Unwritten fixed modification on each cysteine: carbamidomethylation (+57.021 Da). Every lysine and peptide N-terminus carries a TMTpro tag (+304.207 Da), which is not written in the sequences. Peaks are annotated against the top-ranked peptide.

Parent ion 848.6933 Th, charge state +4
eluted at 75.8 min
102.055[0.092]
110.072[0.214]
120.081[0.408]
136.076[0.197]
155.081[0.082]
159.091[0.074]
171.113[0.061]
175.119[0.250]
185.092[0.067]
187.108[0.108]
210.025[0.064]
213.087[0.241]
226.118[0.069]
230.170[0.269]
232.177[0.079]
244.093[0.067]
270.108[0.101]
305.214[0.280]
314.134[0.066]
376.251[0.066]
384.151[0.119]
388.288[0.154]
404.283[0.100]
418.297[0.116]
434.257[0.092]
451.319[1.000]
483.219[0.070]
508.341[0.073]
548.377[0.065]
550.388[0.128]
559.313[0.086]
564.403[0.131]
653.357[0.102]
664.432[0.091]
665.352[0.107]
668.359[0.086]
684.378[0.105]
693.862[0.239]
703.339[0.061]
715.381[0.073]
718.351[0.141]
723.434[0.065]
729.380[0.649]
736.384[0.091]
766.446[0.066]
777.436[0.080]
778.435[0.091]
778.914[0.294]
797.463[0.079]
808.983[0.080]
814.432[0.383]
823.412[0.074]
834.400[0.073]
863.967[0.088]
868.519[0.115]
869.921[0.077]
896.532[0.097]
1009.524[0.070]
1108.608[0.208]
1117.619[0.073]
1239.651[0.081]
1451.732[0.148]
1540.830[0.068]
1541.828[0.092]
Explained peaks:
  175.119 y1
  684.378 y6
  797.463 y7
  896.532 y8
  1108.608 y10
  1239.651 y11
  1451.732 y13
  404.283 b1
  1117.619 b7
  559.313 b7^2
  665.352 b9^2
  693.862 b10^2
  729.380 b11^2
  778.914 b12^2
  814.432 b13^2
  863.967 b14^2
  244.093 int DGA
  270.108 int PDG
  314.134 int TPD
  102.055 Imm-E
  110.072 Imm-H
  305.214 cleaved tag
Candidates:
- VRGEEEIPDGAVAVLTPDMPDVLSHVSVR (confidence 0.90)
Share of listed intensity explained: 42% | Cleavages seen: 15 of 28 | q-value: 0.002 | Precursor neutral mass: 3390.744 Da | Residues whose order the peaks leave open: R2-I7, P8-D9, L15-T16, P17-D18, P20-D21, S24-V28

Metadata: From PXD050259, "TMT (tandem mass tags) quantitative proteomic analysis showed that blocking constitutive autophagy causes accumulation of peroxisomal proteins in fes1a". Sample organism: Arabidopsis thaliana. Experimental condition: material: seedlings; medium: MS solid medium. Cleavage enzyme: trypsin. Instrument: Q Exactive HF, HCD.